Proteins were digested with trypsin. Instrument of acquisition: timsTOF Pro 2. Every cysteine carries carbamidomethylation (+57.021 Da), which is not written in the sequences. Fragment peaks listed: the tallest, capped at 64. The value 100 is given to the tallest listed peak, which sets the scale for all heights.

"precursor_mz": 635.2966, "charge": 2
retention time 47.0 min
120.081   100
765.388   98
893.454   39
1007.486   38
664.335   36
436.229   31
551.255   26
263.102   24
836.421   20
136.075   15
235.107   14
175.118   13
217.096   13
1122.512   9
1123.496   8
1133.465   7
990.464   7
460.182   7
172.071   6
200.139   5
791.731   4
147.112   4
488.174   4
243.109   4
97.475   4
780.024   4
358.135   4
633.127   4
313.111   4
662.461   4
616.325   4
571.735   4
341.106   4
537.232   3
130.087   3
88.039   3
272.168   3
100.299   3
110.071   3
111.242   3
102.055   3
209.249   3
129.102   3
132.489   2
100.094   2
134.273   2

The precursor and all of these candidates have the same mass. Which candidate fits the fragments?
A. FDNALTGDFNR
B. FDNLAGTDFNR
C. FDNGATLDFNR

C, FDNGATLDFNR. A count of matched b and y ions gives 7 for A, 7 for B and 9 for C.

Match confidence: very strong
Annotation: immonium D 88.039; immonium F 120.081; int. NG 172.071; y1 175.118; a2 235.107; int. NGA 243.109; b2 263.102; int. DNGA 358.135; y3 436.229; b5-NH3 488.174; y4 551.255; y5 664.335; y6 765.388; y7 836.421; y9-NH3 990.464; y9 1007.486; y10 1122.512